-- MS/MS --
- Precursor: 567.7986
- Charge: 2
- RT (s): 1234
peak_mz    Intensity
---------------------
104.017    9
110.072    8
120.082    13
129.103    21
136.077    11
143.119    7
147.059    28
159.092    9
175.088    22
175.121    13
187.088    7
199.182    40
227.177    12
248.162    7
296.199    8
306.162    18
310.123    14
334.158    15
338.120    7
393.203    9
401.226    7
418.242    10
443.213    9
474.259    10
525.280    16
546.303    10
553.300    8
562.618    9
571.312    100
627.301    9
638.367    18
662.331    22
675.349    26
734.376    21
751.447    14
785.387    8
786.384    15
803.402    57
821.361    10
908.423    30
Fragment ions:
571.312  y5
199.182  a2
908.423  y7
734.376  y6
129.103  y1-18
227.177  b2
136.077  imm Y
474.259  y4
553.300  y5-18
401.226  b3
248.162  y2
Leading candidate: LLC[+71.0371]YPPETK (near certain)
PTMs: propionamide on C3
Monoisotopic mass: 1133.5791 Da
Precursor error: +3.1 ppm
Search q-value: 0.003
Protein: Glyoxylase, beta-lactamase superfamily II (SAMN02745219_02307, A0A1M6IEQ9)
Protein positions: 176-184
Neutral mass: 1133.583 Da

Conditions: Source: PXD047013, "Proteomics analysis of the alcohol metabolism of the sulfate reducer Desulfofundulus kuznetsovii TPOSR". organism=Desulfofundulus sp. TPOSR. Sample conditions: strain: TPOSR (DSM 110707); genome: GCF_011393055.1; material: cells; treatment: lactate (20 mM) as electron donor; time: mid-exponential phase. The peptides come from proteins digested with trypsin. Instrument: Orbitrap Exploris 480; fragmentation: HCD.